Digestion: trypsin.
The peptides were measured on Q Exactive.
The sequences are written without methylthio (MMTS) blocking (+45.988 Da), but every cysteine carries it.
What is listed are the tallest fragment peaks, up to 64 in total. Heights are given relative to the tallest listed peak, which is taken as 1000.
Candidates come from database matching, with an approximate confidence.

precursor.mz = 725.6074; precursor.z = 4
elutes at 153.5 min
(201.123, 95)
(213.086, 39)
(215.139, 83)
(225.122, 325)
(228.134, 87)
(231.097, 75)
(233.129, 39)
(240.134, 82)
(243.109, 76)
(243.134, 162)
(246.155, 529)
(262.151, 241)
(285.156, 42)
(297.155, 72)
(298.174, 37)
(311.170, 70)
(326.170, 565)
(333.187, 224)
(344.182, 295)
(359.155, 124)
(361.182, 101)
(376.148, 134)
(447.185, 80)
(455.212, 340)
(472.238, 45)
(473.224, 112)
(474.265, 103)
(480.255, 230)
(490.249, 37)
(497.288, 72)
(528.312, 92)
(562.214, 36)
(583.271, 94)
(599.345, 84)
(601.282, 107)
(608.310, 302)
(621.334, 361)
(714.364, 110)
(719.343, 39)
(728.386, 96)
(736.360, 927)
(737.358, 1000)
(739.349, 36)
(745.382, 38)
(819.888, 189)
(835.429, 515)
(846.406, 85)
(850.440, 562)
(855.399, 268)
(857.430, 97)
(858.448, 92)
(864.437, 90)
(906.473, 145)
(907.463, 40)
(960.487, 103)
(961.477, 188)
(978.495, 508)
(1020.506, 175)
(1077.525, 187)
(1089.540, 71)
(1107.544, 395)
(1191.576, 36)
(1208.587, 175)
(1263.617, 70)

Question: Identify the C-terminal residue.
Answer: Arginine, symbol R.

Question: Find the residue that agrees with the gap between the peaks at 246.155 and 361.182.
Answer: For a gap of 115.027, the match is aspartate (D), with residue mass 115.027.

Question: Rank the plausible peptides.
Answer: KQSLAAEEYKDPYDALGNAVDFLDAR
ID confidence: 0.99
Not ruled out: none found

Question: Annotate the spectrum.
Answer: 246.16 is y2, 361.18 is y3, 474.27 is y4, 621.33 is y5, 311.17 is y5++, 736.36 is y6, 835.43 is y7, 906.47 is y8, 1077.53 is y10, 528.31 is b5, 599.35 is b6, 728.39 is b7, 857.43 is b8, 1020.51 is b9, 1263.62 is b11, 819.89 is b14++, 855.40 is b15++, 719.34 is y6-NH3, 240.13 is b2-NH3, 846.41 is b15-H2O++, 243.11 is internal GNA, 285.16 is internal LGN, 376.15 is internal DPY, 447.19 is internal PYDA

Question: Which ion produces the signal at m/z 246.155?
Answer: m/z 246.155 corresponds to y2, i.e. the last 2 residues (AR), charge 1+.

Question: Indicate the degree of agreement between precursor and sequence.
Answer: The error is -1.1 ppm relative to the theoretical m/z of 725.6082.